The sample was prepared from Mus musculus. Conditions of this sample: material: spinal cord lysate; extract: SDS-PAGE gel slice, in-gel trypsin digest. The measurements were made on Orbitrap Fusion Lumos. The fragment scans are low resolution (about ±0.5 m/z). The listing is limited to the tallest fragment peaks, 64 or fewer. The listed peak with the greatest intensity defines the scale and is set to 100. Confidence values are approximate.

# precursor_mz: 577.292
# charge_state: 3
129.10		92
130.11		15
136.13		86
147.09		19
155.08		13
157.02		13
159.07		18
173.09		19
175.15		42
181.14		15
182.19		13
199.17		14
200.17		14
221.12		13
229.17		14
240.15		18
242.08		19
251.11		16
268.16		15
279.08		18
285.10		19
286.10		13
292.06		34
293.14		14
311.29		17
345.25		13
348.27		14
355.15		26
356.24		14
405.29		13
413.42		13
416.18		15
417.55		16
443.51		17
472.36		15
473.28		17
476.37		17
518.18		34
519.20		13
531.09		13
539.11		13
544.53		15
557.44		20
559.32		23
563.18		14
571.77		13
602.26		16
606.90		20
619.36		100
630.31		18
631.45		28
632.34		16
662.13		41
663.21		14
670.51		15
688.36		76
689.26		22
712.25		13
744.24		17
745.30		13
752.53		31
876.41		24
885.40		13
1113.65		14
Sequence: KYQVDLS[+79.9663]KGLTNQR
Confidence in the match: secure
Explained intensity: 27%
Source protein: Sodium/potassium-transporting ATPase subunit alpha-2 (Atp1a2, Q6PIE5)
Species: Mus musculus
Stretches of unproven order: K1-Y2, Q3-K8, T11-Q13
Peak labels: 136.13: immonium Y, 157.02: y1-H2O, 175.15: y1, 285.10: y2-H2O, 292.06: b2, 518.18: y4, 631.45: y5, 688.36: y6, 689.26: y6 13C, 752.53: y13-H3PO4^2